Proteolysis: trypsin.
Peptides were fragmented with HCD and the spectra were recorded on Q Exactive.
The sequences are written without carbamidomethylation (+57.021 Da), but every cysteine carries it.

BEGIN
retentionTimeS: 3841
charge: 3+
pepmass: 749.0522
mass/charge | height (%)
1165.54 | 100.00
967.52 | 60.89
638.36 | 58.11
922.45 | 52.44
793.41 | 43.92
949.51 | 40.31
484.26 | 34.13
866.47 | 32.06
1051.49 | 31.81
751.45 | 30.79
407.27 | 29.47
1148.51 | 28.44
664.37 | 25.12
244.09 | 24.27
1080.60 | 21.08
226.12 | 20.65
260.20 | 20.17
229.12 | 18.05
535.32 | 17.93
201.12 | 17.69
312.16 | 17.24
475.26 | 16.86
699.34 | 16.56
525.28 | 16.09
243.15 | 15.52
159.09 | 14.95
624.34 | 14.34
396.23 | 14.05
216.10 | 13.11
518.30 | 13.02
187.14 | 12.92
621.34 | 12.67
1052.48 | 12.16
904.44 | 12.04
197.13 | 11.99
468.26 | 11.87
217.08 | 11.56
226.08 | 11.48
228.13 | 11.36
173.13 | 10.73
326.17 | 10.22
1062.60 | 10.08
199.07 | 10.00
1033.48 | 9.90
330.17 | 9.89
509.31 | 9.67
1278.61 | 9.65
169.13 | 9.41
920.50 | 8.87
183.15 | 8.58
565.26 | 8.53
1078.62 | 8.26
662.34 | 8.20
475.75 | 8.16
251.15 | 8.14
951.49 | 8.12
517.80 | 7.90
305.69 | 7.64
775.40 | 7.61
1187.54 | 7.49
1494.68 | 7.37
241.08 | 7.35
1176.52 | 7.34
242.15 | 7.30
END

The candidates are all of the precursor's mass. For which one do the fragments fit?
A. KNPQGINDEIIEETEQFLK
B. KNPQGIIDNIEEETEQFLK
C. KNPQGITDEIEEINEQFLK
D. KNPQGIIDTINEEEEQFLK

Selected: D, KNPQGIIDTINEEEEQFLK.

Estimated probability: 99%
Fragment annotation: 1165.54 = y9, 967.52 = b9, 638.36 = b6, 922.45 = y7, 793.41 = y6, 949.51 = b9-18, 484.26 = b9^2, 866.47 = b8, 1051.49 = y8, 751.45 = b7, 407.27 = y3, 1148.51 = y9-17, 664.37 = y5, 244.09 = int. NE, 1080.60 = b10, 226.12 = b2-17, 260.20 = y2, 229.12 = int. ID, 535.32 = y4, 201.12 = int. ID-28, 312.16 = int. IDT-18, 475.26 = b9-18^2, 525.28 = b5, 243.15 = b2, 396.23 = int. PQGI, 216.10 = int. NE-28, 518.30 = y4-17, 621.34 = b6-17, 904.44 = y7-18, 468.26 = b4, 217.08 = int. DT, 226.08 = int. NE-18, 228.13 = int. IN, 1062.60 = b10-18, 199.07 = int. DT-18, 1033.48 = y8-18, 330.17 = int. IDT, 509.31 = int. PQGII, 662.34 = b12^2, 475.75 = b9-17^2, 775.40 = y6-18, 1494.68 = y12